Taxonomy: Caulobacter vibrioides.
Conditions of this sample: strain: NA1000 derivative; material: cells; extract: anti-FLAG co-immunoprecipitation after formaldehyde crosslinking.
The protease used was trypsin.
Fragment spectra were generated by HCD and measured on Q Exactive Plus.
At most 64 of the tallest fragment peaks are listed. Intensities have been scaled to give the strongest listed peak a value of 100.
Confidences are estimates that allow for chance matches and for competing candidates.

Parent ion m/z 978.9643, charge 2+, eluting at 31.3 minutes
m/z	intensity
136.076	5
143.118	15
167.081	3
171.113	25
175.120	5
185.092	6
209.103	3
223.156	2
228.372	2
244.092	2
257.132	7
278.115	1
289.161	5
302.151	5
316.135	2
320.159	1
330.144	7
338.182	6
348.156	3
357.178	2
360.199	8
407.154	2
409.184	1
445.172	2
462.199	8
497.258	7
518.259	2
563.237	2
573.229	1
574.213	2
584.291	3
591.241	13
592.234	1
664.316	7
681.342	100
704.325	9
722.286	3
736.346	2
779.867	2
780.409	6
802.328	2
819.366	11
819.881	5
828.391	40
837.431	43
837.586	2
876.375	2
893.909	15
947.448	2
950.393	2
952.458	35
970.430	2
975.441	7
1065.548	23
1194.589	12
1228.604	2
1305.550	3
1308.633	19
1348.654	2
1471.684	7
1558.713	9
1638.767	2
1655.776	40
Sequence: AVMPSYNEIDGVPSHANR (confidence 0.99)
Calculated mass: 1955.9160 Da; Precursor error: -1.0 ppm; Share of listed intensity explained: 88%; From protein: beta-glucosidase (CCNA_03149, A0A0H3CBJ4); Protein's organism: Caulobacter vibrioides; Stretches of unproven order: A1-V2
Fragment ions:
681.342  y6
837.431  y8
1655.776  y15
828.391  y15(2+)
952.458  y9
171.113  b2
1065.548  y10
1308.633  y12
143.118  a2
893.909  y16(2+)
591.241  PSYNE internal
1194.589  y11
1558.713  y14
704.325  PSYNEI internal
360.199  y3
462.199  PSYN internal
497.258  y4
1471.684  y13
330.144  PSY-H2O internal
664.316  y6-NH3
185.092  PS internal
780.409  y7
819.881  y15-NH3(2+)
289.161  y2
136.076  immonium Y
302.151  b3
175.120  y1
167.081  PS-H2O internal
584.291  y5
209.103  HA internal
348.156  PSY internal
1638.767  y15-NH3
244.092  NE internal
779.867  y14(2+)
736.346  y13(2+)
316.135  MPS internal
357.178  NEI internal
407.154  YNE internal
278.115  YN internal